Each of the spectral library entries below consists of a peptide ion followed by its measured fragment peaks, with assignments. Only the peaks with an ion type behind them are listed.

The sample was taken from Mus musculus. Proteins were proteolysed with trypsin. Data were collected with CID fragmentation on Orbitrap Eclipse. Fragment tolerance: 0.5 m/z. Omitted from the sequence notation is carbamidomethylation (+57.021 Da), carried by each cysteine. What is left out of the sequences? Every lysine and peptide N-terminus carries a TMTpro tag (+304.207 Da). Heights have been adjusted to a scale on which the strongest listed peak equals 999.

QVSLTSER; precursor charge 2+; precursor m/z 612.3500
picco 374.24: 104 (y3-NH3)
picco 433.38: 468 (b1)
picco 492.28: 99 (y4)
picco 532.56: 296 (b2)
picco 591.40: 393 (a3)
picco 603.61: 999 (parent-H2O²⁺)
picco 714.52: 126 (b4-H2O)
picco 732.54: 269 (b4)
picco 791.47: 368 (y7)
picco 805.57: 87 (a5)
picco 833.58: 360 (b5)
picco 920.62: 165 (b6)
picco 1049.67: 592 (b7)
picco 1050.63: 116 (b7 13C)
Estimated probability: 99%

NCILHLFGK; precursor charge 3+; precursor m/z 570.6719
picco 451.54: 207 (y1)
picco 453.55: 245 (y5²⁺)
picco 471.82: 991 (b5²⁺)
picco 508.49: 619 (y2)
picco 528.45: 999 (b6²⁺)
picco 561.36: 34 (b2-H2O)
picco 601.69: 327 (b7²⁺)
picco 655.62: 836 (y3)
picco 768.53: 343 (y4)
picco 769.54: 84 (y4 13C)
picco 805.47: 450 (b4)
picco 905.74: 67 (y5)
picco 942.71: 28 (b5)
Estimated probability: 99%

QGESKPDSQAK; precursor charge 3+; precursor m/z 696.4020
picco 433.31: 84 (b1)
picco 451.41: 109 (y1)
picco 522.52: 87 (y2)
picco 569.93: 527 (b5²⁺)
picco 619.53: 104 (b3)
picco 675.86: 999 (b7²⁺)
picco 734.90: 157 (y8²⁺)
picco 737.50: 576 (y4)
picco 738.42: 61 (y4 13C)
picco 783.55: 137 (b9²⁺)
picco 828.02: 286 (y10²⁺)
picco 949.52: 451 (y6)
picco 950.63: 53 (y6 13C)
picco 1138.60: 52 (b5)
picco 1350.90: 53 (b7)
Estimated probability: 99%

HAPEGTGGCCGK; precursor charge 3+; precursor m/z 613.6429
picco 370.28: 122 (b4²⁺)
picco 414.78: 333 (y4²⁺)
picco 440.34: 295 (b6-H2O²⁺)
picco 442.43: 322 (b1)
picco 449.37: 105 (b6²⁺)
picco 451.45: 249 (y1)
picco 471.83: 111 (y6²⁺)
picco 477.79: 136 (b7²⁺)
picco 485.46: 54 (a2)
picco 506.42: 275 (b8²⁺)
picco 508.41: 999 (y2)
picco 513.49: 810 (b2)
picco 522.30: 71 (y7²⁺)
picco 550.80: 255 (y8²⁺)
picco 577.47: 260 (b9-H2O²⁺)
picco 586.38: 553 (b9²⁺)
picco 663.75: 720 (y10²⁺)
picco 666.28: 349 (b10²⁺)
picco 668.53: 759 (y3)
picco 686.06: 54 (b11-H2O²⁺)
picco 695.08: 183 (b11²⁺)
picco 699.40: 327 (y11²⁺)
picco 739.50: 266 (b4)
picco 796.45: 94 (b5)
picco 828.56: 193 (y4)
picco 885.56: 246 (y5)
picco 942.48: 303 (y6)
picco 954.50: 120 (b7)
picco 1043.52: 64 (y7)
picco 1100.61: 74 (y8)
Estimated probability: 99%

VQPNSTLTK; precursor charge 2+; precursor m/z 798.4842
picco 376.39: 94 (a1)
picco 404.30: 325 (b1)
picco 451.48: 153 (y1)
picco 532.49: 600 (b2)
picco 552.32: 202 (y2)
picco 665.52: 96 (y3)
picco 743.70: 149 (b4)
picco 748.53: 98 (y4-H2O)
picco 766.51: 386 (y4)
picco 789.42: 146 (parent-H2O²⁺)
picco 830.67: 41 (b5)
picco 913.72: 41 (b6-H2O)
picco 931.58: 101 (b6)
picco 967.59: 45 (y6)
picco 1044.82: 174 (b7)
picco 1046.60: 60 (y7-H2O)
picco 1047.49: 47 (y7-H2O 13C)
picco 1064.68: 999 (y7)
picco 1065.64: 77 (y7 13C)
picco 1145.72: 156 (b8)
picco 1175.69: 366 (y8-NH3)
picco 1192.71: 360 (y8)
picco 1193.81: 49 (y8 13C)
Estimated probability: 99%